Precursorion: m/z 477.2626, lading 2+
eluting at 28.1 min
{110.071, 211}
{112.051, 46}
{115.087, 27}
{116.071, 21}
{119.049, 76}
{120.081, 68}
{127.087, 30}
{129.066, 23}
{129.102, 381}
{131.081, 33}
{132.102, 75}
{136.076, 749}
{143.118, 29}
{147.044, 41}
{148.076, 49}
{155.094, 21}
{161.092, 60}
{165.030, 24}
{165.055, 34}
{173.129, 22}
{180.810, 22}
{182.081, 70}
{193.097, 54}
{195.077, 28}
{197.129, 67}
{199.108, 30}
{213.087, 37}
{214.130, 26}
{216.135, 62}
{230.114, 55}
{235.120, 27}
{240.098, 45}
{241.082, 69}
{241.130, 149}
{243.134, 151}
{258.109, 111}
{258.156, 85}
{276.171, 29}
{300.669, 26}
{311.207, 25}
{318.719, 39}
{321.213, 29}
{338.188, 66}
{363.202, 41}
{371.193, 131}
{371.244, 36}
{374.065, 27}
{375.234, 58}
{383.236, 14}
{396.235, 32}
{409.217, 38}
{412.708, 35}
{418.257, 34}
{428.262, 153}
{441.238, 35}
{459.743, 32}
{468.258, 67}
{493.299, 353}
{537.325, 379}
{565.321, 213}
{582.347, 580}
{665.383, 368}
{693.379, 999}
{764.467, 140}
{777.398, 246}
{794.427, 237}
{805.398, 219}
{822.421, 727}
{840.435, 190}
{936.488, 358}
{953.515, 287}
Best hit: TRIGHQEL 99%
Molecular formula: C40H68N14O13
Monoisotopic mass: 952.5090 Da
Mass error: +1.7 ppm
Explained intensity: 49%
Bonds covered: 6 of 7
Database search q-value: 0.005
Measured neutral mass: 952.511 Da
Identified fragments:
* 110.071 = imm. H
* 132.102 = y1
* 241.130 = b2-NH3
* 243.134 = y2-H2O
* 258.156 = b2
* 338.188 = b6-H2O^2+
* 371.193 = y3-H2O
* 371.244 = b3
* 428.262 = b4
* 468.258 = prec-H2O^2+
* 537.325 = a5
* 565.321 = b5
* 665.383 = a6
* 693.379 = b6
* 794.427 = a7
* 805.398 = b7-NH3
* 822.421 = b7
* 953.515 = prec

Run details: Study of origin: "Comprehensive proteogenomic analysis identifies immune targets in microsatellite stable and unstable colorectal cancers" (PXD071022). Sample: Homo sapiens. Sample details: material: primary tumor tissue (colon); clinical group: colorectal adenocarcinoma; extract: HLA class I peptides (W6/32 immunoprecipitation). The peptides were analyzed without enzymatic digestion. Mass spectrometer used: Orbitrap Ascend.